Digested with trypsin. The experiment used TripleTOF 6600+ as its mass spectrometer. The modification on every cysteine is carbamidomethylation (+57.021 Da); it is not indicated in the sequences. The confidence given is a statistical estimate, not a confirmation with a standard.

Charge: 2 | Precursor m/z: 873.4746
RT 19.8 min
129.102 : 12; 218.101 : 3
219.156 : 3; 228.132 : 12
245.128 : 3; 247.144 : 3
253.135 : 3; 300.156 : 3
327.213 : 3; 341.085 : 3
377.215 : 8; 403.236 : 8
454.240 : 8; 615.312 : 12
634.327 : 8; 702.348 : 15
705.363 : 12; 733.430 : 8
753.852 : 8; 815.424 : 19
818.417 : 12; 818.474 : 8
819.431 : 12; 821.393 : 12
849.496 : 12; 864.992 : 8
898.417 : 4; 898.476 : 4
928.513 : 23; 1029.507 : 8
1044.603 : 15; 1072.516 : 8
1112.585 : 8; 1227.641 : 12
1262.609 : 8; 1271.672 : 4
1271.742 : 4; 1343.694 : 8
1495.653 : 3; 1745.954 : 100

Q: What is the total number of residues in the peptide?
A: A total of 17 residues.

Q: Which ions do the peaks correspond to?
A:
403.236  y5
615.312  y7
702.348  y8
815.424  y9
928.513  y10
1227.641  y13
228.132  b2
634.327  b5
705.363  b6
1044.603  b9
1343.694  b12
129.102  y1-18
1745.954  p
300.156  internal DAI

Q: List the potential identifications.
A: INYKDAIIISPDAGGAK 99%

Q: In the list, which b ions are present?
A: b2, b5, b6, b9 and b12.

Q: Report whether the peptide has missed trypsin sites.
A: 1, namely after K4.

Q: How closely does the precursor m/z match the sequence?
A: The calculated value is m/z 873.4753, and the resulting error is -0.7 ppm.

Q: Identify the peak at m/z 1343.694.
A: m/z 1343.694 is b12: the first 12 residues (INYKDAIIISPD), charge 1+.